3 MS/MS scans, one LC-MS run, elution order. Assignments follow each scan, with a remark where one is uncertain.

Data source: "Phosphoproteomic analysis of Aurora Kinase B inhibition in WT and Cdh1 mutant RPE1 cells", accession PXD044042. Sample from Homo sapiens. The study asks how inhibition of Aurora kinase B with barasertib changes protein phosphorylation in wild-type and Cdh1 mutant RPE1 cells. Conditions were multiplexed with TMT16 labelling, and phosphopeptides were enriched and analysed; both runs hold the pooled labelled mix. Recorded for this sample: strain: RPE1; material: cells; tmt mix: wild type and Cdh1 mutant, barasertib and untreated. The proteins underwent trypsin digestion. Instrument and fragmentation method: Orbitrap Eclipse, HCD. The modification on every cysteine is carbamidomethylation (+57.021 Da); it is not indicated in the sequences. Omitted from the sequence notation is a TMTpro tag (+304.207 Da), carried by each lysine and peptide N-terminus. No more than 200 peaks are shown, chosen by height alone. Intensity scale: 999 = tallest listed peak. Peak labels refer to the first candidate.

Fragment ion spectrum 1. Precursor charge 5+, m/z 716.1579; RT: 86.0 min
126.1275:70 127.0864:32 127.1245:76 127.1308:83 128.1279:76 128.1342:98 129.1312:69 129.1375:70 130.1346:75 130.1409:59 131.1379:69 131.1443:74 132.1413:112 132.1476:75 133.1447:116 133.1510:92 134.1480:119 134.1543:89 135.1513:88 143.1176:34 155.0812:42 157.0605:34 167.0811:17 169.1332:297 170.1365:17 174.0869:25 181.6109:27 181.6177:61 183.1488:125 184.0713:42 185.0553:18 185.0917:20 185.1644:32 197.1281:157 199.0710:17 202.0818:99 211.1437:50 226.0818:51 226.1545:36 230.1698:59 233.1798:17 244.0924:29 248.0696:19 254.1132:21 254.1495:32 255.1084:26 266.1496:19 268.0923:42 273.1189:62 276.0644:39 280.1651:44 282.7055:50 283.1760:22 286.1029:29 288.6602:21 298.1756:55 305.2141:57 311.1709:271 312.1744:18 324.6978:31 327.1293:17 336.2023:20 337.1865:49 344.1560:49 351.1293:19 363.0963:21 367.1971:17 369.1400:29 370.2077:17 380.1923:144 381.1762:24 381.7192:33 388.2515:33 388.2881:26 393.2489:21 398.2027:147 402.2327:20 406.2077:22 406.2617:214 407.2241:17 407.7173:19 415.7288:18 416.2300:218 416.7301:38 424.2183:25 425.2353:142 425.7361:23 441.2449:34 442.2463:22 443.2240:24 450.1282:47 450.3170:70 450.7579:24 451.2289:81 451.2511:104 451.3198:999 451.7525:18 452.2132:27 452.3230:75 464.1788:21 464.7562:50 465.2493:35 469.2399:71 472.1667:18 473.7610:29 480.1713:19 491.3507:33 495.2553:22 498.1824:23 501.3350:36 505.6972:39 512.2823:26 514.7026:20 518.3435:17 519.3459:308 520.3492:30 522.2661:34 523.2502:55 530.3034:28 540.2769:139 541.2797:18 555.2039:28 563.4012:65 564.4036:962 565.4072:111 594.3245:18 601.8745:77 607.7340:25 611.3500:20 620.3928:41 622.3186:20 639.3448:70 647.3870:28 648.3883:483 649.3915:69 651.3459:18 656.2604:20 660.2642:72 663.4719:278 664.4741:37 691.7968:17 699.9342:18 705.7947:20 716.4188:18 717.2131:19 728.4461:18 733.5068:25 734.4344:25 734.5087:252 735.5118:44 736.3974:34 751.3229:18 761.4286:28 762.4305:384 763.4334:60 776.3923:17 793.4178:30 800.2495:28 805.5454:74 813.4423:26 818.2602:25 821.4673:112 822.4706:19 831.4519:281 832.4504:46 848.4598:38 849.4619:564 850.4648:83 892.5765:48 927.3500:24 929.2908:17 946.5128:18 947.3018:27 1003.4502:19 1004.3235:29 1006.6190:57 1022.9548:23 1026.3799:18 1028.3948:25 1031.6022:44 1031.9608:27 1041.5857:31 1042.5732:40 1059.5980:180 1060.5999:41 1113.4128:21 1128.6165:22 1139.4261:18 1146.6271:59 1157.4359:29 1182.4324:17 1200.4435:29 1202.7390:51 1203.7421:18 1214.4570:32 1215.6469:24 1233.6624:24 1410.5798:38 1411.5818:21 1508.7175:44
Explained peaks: tag reporter = 126.13, internal-GP-CO = 127.09, tag reporter = 127.12, tag reporter = 127.13, tag reporter = 128.13, tag reporter = 128.13, tag reporter = 129.13, tag reporter = 129.14, tag reporter = 130.13, tag reporter = 130.14, tag reporter = 131.14, tag reporter = 131.14, tag reporter = 132.14, tag reporter = 132.15, tag reporter = 133.14, tag reporter = 133.15, tag reporter = 134.15, tag reporter = 134.15, tag reporter = 135.15, internal-GP = 155.08, internal-SP-H2O = 167.08, internal-PV-CO = 169.13, internal-PV-CO iso1 = 170.14, internal-NS-CO = 174.09, internal-PI-CO = 183.15, internal-NS-H2O = 184.07, internal-SP = 185.09, internal-PV = 197.13, internal-NS = 202.08, internal-PI = 211.14, internal-EN-H2O = 226.08, internal-EN = 244.09, internal-SC = 248.07, internal-GPV = 254.15, internal-NSA-H2O = 255.11, internal-NSA = 273.12, internal-CD = 276.06, internal-SPI-H2O = 280.17, y_2^2 = 282.71, internal-SPI = 298.18, intact tag = 305.21, internal-PVN = 311.17, internal-PVN iso1 = 312.17, internal-NSAA = 344.16, internal-SCD = 363.10, internal-PVPV = 393.25, internal-PVNS = 398.20, b_1 = 406.26, internal-SSCD = 450.13, y_1 = 451.32, y_1 iso1 = 452.32, internal-PVNSA = 469.24, a_2 = 491.35, b_2-H2O = 501.34, b_2 = 519.35, b_2 iso1 = 520.35, internal-PVNSAA = 540.28, internal-PVNSAA iso1 = 541.28, y_2 = 564.40, y_2 iso1 = 565.41, internal-PVPVNS = 594.32, y_9^2 = 601.87, a_3 = 620.39, b_3 = 648.39, b_3 iso1 = 649.39, internal-PISSCD = 660.26, y_3 = 663.47, y_3 iso1 = 664.47, y_11^2 = 699.93, y_12^2 = 728.45, a_4 = 734.43, y_4 = 734.51, y_4 iso1 = 735.51, b_4 = 762.43, b_4 iso1 = 763.43, y_5 = 805.55, a_5 = 821.47, a_5 iso1 = 822.47, b_5-H2O = 831.45, b_5-H2O iso1 = 832.45, b_5 = 849.46, b_5 iso1 = 850.46, y_6 = 892.58, b_6 = 946.51, y_7 = 1006.62, a_7 = 1031.60, b_7-H2O = 1041.59, b_7-NH3 = 1042.57, b_7 = 1059.60, b_7 iso1 = 1060.60, b_8-H2O = 1128.62, b_8 = 1146.63, y_9 = 1202.74, y_9 iso1 = 1203.74, b_9-H2O = 1215.65, b_9 = 1233.66, b_11 = 1508.72
Top candidate: TLENSPISSCDTS[+79.9663]DTEGPVPVNSAAVLK
Est. probability: 45%
Close rivals: TLENSPISSCDTSDT[+79.9663]EGPVPVNSAAVLK - 25%; TLENSPISSCDT[+79.9663]SDTEGPVPVNSAAVLK - 20%; TLENSPISS[+79.9663]CDTSDTEGPVPVNSAAVLK - 10%
The fragments leave the site open.

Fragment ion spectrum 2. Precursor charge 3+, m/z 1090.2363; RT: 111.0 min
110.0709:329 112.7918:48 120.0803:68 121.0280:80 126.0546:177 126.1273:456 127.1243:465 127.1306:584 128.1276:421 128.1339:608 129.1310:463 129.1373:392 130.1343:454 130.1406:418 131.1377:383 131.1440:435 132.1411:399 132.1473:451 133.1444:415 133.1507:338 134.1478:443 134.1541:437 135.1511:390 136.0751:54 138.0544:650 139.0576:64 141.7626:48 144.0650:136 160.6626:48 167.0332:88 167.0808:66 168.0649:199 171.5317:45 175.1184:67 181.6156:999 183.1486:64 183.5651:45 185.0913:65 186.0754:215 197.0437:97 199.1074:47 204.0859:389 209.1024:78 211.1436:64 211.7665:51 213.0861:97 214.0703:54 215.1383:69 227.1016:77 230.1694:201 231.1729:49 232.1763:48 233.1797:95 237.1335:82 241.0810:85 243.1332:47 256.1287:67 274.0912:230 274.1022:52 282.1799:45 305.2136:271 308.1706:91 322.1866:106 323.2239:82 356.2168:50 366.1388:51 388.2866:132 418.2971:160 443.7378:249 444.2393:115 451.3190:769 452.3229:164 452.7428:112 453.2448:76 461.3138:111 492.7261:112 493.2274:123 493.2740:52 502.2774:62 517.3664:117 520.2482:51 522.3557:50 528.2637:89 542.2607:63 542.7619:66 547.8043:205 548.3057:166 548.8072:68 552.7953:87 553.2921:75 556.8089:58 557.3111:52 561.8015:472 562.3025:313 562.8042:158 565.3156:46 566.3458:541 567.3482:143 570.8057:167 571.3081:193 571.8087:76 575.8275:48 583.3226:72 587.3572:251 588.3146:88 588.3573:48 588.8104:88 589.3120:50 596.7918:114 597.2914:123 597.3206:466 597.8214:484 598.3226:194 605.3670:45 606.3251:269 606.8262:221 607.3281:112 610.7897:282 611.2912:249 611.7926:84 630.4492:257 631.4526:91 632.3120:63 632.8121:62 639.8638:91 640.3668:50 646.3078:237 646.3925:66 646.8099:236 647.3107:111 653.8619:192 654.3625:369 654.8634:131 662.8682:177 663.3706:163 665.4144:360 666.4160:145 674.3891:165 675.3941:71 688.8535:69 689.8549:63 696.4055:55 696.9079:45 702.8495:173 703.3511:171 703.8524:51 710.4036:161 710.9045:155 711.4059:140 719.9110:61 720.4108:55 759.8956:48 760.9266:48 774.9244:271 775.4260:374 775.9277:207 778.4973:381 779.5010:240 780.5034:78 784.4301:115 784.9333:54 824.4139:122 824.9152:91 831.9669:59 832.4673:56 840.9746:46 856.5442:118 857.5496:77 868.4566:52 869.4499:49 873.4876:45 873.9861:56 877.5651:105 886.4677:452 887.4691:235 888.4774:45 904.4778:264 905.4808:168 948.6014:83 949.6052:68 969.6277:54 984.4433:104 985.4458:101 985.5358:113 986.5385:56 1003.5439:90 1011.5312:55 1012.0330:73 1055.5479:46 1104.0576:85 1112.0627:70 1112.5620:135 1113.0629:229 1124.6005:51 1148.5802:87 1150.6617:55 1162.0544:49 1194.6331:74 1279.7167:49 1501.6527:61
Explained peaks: imm. H = 110.07, tag reporter = 126.13, tag reporter = 127.12, tag reporter = 127.13, tag reporter = 128.13, tag reporter = 128.13, tag reporter = 129.13, tag reporter = 129.14, tag reporter = 130.13, tag reporter = 130.14, tag reporter = 131.14, tag reporter = 131.14, tag reporter = 132.14, tag reporter = 132.15, tag reporter = 133.14, tag reporter = 133.15, tag reporter = 134.15, tag reporter = 134.15, tag reporter = 135.15, internal-SDA = 274.10, intact tag = 305.21, internal-VHA = 308.17, internal-HAL = 322.19, internal-LLE = 356.22, b_6-H3PO4^2 = 443.74, b_6-H3PO4^2 iso1 = 444.24, y_1 = 451.32, y_1 iso1 = 452.32, b_1 = 461.31, b_6^2 = 492.73, b_6^2 iso1 = 493.23, b_7-H3PO4^2 = 493.27, internal-PDVHA = 520.25, b_7^2 = 542.26, b_7^2 iso1 = 542.76, b_8-H3PO4^2 = 561.80, b_8-H3PO4^2 iso1 = 562.30, b_8-H3PO4^2 iso2 = 562.80, y_2 = 566.35, y_2 iso1 = 567.35, b_3-H2O = 587.36, b_3-H2O iso1 = 588.36, b_9-H3PO4^2 = 597.32, b_9-H3PO4^2 iso1 = 597.82, b_9-H3PO4^2 iso2 = 598.32, b_3 = 605.37, b_8^2 = 610.79, b_8^2 iso1 = 611.29, b_8^2 iso2 = 611.79, b_9^2 = 646.31, b_9^2 iso1 = 646.81, b_9^2 iso2 = 647.31, b_10-H3PO4^2 = 653.86, y_3 = 665.41, y_3 iso1 = 666.42, b_4-H3PO4 = 674.39, b_4-H3PO4 iso1 = 675.39, b_10^2 = 702.85, b_10^2 iso1 = 703.35, b_10^2 iso2 = 703.85, b_11-H3PO4^2 = 710.40, b_11-H3PO4^2 iso1 = 710.90, b_11-H3PO4^2 iso2 = 711.41, b_12-H3PO4^2 = 774.92, b_12-H3PO4^2 iso1 = 775.43, b_12-H3PO4^2 iso2 = 775.93, y_4 = 778.50, y_4 iso1 = 779.50, y_4 iso2 = 780.50, y_5 = 877.57, b_6-H3PO4 = 886.47, b_6-H3PO4 iso1 = 887.47, b_6-H3PO4 iso2 = 888.48, y_6 = 948.60, y_6 iso1 = 949.61, b_6 = 984.44, b_6 iso1 = 985.45, b_7-H3PO4 = 985.54, b_7-H3PO4 iso1 = 986.54, b_18-H3PO4^2 = 1112.06, b_18-H3PO4^2 iso1 = 1112.56, b_18-H3PO4^2 iso2 = 1113.06, y_8 = 1150.66
Top candidate: RGSS[+79.9663]PDVHALLEITEESDAVLVDK
Est. probability: 65%
Close rivals: RGS[+79.9663]SPDVHALLEITEESDAVLVDK - 35%
The fragments leave the site open.

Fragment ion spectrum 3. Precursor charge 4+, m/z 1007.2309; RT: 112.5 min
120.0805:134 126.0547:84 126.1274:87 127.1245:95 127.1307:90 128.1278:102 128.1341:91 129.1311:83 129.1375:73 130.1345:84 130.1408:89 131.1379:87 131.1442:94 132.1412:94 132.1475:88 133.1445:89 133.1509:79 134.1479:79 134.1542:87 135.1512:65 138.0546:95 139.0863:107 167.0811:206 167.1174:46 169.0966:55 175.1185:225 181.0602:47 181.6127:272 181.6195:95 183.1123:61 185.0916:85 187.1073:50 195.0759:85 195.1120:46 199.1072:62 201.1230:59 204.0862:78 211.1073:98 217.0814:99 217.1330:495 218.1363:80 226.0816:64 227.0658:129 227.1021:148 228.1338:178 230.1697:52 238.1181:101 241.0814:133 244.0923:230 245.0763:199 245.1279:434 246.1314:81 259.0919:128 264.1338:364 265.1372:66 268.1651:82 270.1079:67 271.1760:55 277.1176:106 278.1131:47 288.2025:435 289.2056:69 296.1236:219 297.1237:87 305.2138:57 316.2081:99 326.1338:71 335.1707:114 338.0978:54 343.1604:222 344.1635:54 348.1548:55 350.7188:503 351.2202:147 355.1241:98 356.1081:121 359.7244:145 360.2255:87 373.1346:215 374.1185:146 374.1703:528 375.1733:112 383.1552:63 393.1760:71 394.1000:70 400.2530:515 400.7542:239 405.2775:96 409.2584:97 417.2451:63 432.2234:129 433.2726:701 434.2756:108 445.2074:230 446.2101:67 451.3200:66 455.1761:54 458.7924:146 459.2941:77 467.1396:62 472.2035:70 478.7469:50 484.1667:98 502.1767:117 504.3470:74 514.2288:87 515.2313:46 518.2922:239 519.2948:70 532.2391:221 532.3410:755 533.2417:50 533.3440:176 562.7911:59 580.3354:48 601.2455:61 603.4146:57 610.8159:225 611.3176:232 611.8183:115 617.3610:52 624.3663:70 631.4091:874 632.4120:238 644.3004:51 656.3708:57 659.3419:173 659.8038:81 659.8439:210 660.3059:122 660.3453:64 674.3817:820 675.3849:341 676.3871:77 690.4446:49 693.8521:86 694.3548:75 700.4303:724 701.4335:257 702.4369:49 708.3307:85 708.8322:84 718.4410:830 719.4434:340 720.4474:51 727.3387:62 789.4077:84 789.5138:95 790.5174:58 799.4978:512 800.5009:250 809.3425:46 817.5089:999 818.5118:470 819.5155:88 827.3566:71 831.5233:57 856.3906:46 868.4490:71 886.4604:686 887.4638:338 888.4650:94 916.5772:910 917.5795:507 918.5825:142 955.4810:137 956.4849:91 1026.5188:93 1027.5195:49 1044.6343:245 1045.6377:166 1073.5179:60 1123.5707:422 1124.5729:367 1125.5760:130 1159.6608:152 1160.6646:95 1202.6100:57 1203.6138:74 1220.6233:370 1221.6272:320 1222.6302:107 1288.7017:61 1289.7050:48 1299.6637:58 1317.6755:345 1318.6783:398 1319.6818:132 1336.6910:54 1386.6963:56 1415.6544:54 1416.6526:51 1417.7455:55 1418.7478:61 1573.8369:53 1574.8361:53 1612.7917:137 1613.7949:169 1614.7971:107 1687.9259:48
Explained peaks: imm. F = 120.08, tag reporter = 126.13, tag reporter = 127.12, tag reporter = 127.13, tag reporter = 128.13, tag reporter = 128.13, tag reporter = 129.13, tag reporter = 129.14, tag reporter = 130.13, tag reporter = 130.14, tag reporter = 131.14, tag reporter = 131.14, tag reporter = 132.14, tag reporter = 132.15, tag reporter = 133.14, tag reporter = 133.15, tag reporter = 134.15, tag reporter = 134.15, tag reporter = 135.15, internal-SP-H2O = 167.08, internal-PP-CO = 167.12, internal-PA = 169.10, y_1 = 175.12, internal-VT-H2O = 183.11, internal-SP = 185.09, internal-VS = 187.11, internal-PP = 195.11, internal-PE-CO = 199.11, internal-VT = 201.12, internal-ES = 217.08, internal-PF-CO = 217.13, internal-PF-CO iso1 = 218.14, internal-DE-H2O = 227.07, internal-PE = 227.10, internal-VQ = 228.13, internal-EE-H2O = 241.08, internal-QD = 244.09, internal-DE = 245.08, internal-PF = 245.13, internal-PF iso1 = 246.13, internal-EE = 259.09, internal-GLP = 268.17, internal-PDG = 270.11, y_2-NH3 = 271.18, internal-FE = 277.12, y_2 = 288.20, y_2 iso1 = 289.21, intact tag = 305.21, internal-VQD = 343.16, internal-VQD iso1 = 344.16, internal-FEA = 348.15, internal-QDE-H2O = 355.12, internal-DEE-H2O = 356.11, internal-QDE = 373.13, internal-DEE = 374.12, internal-PFE = 374.17, internal-PFE iso1 = 375.17, internal-S[+79.9663]PE = 394.10, a_1 = 405.28, y_3 = 417.25, b_1 = 433.27, b_1 iso1 = 434.28, internal-PFEA = 445.21, internal-PFEA iso1 = 446.21, internal-VQDE = 472.20, internal-QDEE = 502.18, a_2 = 504.35, y_4 = 518.29, y_4 iso1 = 519.29, b_2 = 532.34, b_2 iso1 = 533.34, a_3 = 603.41, y_12-H3PO4^2 = 610.82, y_12-H3PO4^2 iso1 = 611.32, y_12-H3PO4^2 iso2 = 611.82, y_5 = 617.36, b_3 = 631.41, b_3 iso1 = 632.41, y_6-H2O = 656.37, y_13-H3PO4^2 = 659.34, y_12^2 = 659.80, y_13-H3PO4^2 iso1 = 659.84, y_12^2 iso1 = 660.31, y_13-H3PO4^2 iso2 = 660.35, y_6 = 674.38, y_6 iso1 = 675.38, y_6 iso2 = 676.39, a_4 = 690.44, b_4-H2O = 700.43, b_4-H2O iso1 = 701.43, b_4-H2O iso2 = 702.44, y_13^2 = 708.33, y_13^2 iso1 = 708.83, b_4 = 718.44, b_4 iso1 = 719.44, b_4 iso2 = 720.45, y_7 = 789.41, a_5 = 789.51, a_5 iso1 = 790.52, b_5-H2O = 799.50, b_5-H2O iso1 = 800.50, b_5 = 817.51, b_5 iso1 = 818.51, b_5 iso2 = 819.52, y_8-H2O = 868.45, y_8 = 886.46, y_8 iso1 = 887.46, y_8 iso2 = 888.47, b_6 = 916.58, b_6 iso1 = 917.58, b_6 iso2 = 918.58, y_9-H3PO4 = 955.48, y_9-H3PO4 iso1 = 956.48, y_10-H3PO4 = 1026.52, y_10-H3PO4 iso1 = 1027.52, b_7 = 1044.63, b_7 iso1 = 1045.64, y_11-H3PO4 = 1123.57, y_11-H3PO4 iso1 = 1124.57, y_11-H3PO4 iso2 = 1125.58, b_8 = 1159.66, b_8 iso1 = 1160.66, y_12-H3PO4 = 1220.62, y_12-H3PO4 iso1 = 1221.63, y_12-H3PO4 iso2 = 1222.63, b_9 = 1288.70, b_9 iso1 = 1289.71, y_13-H3PO4 = 1317.68, y_13-H3PO4 iso1 = 1318.68, y_13-H3PO4 iso2 = 1319.68, y_13 = 1415.65, y_13 iso1 = 1416.65, b_10 = 1417.75, b_10 iso1 = 1418.75, b_12 = 1573.84, b_12 iso1 = 1574.84
Top candidate: QVVSVVQDEEVGLPFEAS[+79.9663]PESPPPAS[+79.9663]PDGVTEIR
Est. probability: 50%
Close rivals: QVVSVVQDEEVGLPFEASPES[+79.9663]PPPAS[+79.9663]PDGVTEIR - 45%
The fragments leave the site open.